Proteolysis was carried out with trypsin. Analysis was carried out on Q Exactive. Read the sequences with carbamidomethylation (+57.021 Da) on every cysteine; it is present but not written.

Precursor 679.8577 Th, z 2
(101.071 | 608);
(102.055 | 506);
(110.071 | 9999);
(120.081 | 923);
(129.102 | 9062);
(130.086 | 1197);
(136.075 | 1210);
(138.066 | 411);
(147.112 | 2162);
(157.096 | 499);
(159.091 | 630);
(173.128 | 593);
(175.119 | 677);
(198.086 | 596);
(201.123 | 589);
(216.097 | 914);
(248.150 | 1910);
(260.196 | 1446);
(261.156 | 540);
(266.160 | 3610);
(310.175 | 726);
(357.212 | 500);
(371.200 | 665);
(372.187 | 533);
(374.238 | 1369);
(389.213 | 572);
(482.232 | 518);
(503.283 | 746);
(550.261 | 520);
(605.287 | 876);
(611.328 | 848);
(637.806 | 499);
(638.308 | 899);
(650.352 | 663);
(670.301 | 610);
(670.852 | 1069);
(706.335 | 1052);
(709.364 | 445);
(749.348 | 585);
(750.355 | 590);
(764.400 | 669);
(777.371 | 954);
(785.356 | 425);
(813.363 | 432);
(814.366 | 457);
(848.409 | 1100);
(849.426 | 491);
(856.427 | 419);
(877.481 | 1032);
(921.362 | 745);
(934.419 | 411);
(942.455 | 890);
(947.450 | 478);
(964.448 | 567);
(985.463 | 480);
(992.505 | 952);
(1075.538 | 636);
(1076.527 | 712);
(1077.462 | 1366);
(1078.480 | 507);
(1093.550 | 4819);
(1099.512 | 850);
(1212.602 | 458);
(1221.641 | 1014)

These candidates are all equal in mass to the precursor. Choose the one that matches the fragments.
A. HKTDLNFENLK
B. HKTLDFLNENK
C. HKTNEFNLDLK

Option: A; peptide: HKTDLNFENLK.

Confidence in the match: 0.99
Matched peaks:
102.055  imm E
110.071  imm H
120.081  imm F
129.102  y1-H2O
130.086  y1-NH3
147.112  y1
248.150  b2-H2O
260.196  y2
266.160  b2
357.212  y3-NH3
374.238  y3
482.232  b4
503.283  y4
550.261  b9 2+
611.328  y10 2+
650.352  y5
670.852  prec-H2O 2+
709.364  b6
764.400  y6
856.427  b7
877.481  y7
985.463  b8
992.505  y8
1075.538  y9-H2O
1076.527  y9-NH3
1093.550  y9
1099.512  b9
1212.602  b10
1221.641  y10